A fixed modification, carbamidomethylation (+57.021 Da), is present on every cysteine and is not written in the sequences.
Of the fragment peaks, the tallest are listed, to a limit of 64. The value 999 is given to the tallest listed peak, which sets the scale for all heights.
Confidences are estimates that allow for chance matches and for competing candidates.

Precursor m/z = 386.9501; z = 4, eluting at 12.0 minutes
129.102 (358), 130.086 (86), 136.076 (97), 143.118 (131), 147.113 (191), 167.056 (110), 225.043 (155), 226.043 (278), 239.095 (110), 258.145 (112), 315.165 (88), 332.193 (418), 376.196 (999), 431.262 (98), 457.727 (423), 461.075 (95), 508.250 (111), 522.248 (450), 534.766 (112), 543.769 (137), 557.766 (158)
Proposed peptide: ERPRPDYEAVGQK
Reliability: confident, 99%
Also possible: none
Share of listed intensity explained: 74%; Backbone bonds with an ion: 6 of 12; Organism: Caulobacter vibrioides
Fragment ions:
129.102 358 y1-H2O
130.086 86 y1-NH3
136.076 97 imm(Y)
143.118 131 ?
147.113 191 y1
167.056 110 ?
225.043 155 ?
226.043 278 ?
239.095 110 ?
258.145 112 y2-NH3
315.165 88 y3-NH3
332.193 418 y3
376.196 999 b6^2+
431.262 98 y4
457.727 423 b7^2+
461.075 95 ?
508.250 111 ?
522.248 450 b8^2+
534.766 112 ?
543.769 137 ?
557.766 158 b9^2+

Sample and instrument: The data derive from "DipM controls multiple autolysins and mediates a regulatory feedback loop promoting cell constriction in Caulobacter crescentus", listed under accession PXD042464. This sample is of Caulobacter vibrioides origin. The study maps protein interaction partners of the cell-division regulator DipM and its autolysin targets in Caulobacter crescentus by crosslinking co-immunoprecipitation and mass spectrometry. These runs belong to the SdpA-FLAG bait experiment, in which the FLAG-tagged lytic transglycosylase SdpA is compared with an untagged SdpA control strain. Recorded for this sample: strain: NA1000 derivative; material: cells; extract: anti-FLAG co-immunoprecipitation after formaldehyde crosslinking. The peptides result from digestion with trypsin. Instrument used: Q Exactive Plus. Fragmentation used: HCD.